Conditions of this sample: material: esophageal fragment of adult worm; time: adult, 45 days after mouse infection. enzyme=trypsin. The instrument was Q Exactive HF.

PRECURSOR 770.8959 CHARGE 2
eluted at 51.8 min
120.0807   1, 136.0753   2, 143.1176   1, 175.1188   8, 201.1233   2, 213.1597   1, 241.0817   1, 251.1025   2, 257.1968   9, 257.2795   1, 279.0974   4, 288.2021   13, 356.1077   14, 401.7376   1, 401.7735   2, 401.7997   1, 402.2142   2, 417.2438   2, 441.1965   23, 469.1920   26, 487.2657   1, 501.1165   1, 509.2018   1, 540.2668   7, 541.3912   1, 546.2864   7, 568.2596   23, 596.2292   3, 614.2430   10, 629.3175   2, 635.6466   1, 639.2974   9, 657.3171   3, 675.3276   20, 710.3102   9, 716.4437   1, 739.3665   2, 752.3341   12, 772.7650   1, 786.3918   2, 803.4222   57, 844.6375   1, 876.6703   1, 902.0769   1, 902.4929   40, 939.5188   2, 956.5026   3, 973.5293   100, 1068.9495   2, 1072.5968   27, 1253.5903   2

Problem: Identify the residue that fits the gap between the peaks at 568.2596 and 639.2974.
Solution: With a residue mass of 71.0371, alanine (A) matches the gap of 71.0378.

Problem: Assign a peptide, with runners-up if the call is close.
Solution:
1) [Gln->pyro-Glu]-QEDLVAVKEEELR: 99%

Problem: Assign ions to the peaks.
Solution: y1 = 175.1188 | y2 = 288.2021 | y3 = 417.2438 | y4 = 546.2864 | y5 = 675.3276 | y6 = 803.4222 | y6++ = 402.2142 | y7 = 902.4929 | y8 = 973.5293 | y8++ = 487.2657 | y9 = 1072.5968 | b2 = 241.0817 | b3 = 356.1077 | b4 = 469.1920 | b5 = 568.2596 | b6 = 639.2974 | b11 = 1253.5903 | y5-H2O = 657.3171 | y6-NH3 = 786.3918 | y8-NH3 = 956.5026 | a4 = 441.1965 | a5 = 540.2668 | internal LV = 213.1597

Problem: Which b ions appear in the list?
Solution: b2, b3, b4, b5, b6 and b11.

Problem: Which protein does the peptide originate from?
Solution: Paramyosin (A0A3Q0KFC9), residues 855 to 867 (other genes whose proteins hold it: 1).

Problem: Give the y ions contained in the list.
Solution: y1, y2, y3, y4, y5, y6, y7, y8 and y9.